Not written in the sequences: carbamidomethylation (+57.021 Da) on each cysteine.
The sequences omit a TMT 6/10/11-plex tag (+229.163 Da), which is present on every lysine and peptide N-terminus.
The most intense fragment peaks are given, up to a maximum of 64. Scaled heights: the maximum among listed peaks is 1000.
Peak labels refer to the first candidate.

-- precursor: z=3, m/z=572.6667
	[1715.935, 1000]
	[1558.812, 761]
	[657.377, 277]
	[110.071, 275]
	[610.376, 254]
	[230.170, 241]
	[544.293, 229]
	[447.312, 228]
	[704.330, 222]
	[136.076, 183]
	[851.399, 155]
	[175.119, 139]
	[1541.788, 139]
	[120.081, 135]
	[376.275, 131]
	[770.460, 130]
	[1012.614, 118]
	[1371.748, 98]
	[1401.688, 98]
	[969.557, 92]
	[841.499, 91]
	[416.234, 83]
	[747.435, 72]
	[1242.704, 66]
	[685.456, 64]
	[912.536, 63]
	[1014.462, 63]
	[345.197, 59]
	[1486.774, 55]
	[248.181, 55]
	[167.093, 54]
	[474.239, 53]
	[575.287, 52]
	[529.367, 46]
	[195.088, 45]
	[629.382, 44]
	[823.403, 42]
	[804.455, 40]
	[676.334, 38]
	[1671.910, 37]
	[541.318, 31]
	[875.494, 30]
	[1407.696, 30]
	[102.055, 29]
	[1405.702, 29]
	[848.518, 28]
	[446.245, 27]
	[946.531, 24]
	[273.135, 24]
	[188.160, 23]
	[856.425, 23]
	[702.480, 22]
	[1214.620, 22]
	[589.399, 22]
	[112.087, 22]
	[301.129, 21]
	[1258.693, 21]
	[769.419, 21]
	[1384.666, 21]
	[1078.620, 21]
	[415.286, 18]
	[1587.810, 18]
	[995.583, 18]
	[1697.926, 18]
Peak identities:
ion	m/z
y(1)	376.275
y(2)	447.312
y(3)	610.376
y(4)	747.435
y(5)	804.455
y(6)	875.494
y(7)	946.531
b(2)	416.234
b(3)	544.293
b(4)	657.377
b(5)	770.460
b(6)	841.499
b(7)	912.536
b(8)	969.557
a(4)	629.382
imm(H)	110.071
imm(Y)	136.076
tag ion	230.170
Peptide: ADQLIAAGHYAK, 98%
Modified residues: only the fixed ones | Molecular formula: C72[13C]8H128N18[15N]2O21 | Error: +0.6 ppm | Bonds covered: 10 of 11 | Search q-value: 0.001 | Source protein: Spectrin alpha chain, non-erythrocytic 1 (SPTAN1, Q13813) | Position in protein: 1508-1519 | Precursor neutral mass: 1714.978 Da | Cleavage: one end was not made by the enzyme

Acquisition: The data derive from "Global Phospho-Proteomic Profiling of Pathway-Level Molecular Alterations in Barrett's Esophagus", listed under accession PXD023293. The sample was sourced from Homo sapiens. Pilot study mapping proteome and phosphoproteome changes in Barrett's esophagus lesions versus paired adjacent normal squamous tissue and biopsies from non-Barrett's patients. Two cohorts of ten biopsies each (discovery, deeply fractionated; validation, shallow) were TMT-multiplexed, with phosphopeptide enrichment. Sample details: material: esophageal biopsy; multiplexed: Barrett's esophagus, paired adjacent normal and non-Barrett's control biopsies. Cleaved with trypsin. Measured on Q Exactive HF-X. Charge deconvolution was applied to those fragments whose charge was readable.